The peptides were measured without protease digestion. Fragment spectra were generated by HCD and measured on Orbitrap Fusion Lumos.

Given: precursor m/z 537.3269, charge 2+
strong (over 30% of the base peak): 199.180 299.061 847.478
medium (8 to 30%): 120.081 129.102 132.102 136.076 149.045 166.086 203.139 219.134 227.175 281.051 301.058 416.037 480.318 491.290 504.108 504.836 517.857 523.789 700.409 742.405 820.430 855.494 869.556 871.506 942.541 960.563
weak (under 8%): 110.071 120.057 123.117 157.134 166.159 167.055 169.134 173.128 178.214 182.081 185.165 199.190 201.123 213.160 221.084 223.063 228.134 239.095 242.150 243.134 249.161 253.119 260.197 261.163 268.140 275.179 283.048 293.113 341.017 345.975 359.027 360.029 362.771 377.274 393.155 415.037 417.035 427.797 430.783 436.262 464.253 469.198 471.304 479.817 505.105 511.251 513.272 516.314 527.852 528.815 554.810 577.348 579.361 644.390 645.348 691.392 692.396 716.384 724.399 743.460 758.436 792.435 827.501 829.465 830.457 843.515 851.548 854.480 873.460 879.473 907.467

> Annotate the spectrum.
- 120.08: imm(F)
- 132.10: y1
- 199.18: a2
- 203.14: y2
- 227.18: b2
- 436.26: b7 2+
- 528.82: precursor-NH3 2+
- 644.39: b5
- 700.41: y6
- 743.46: b6
- 830.46: y7-NH3
- 843.52: a7
- 847.48: y7
- 854.48: b7-NH3
- 871.51: b7
- 942.54: b8
- 960.56: y8

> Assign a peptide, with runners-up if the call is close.
ILFNRVQAI
Confidence: 99%
Alternative assignments: -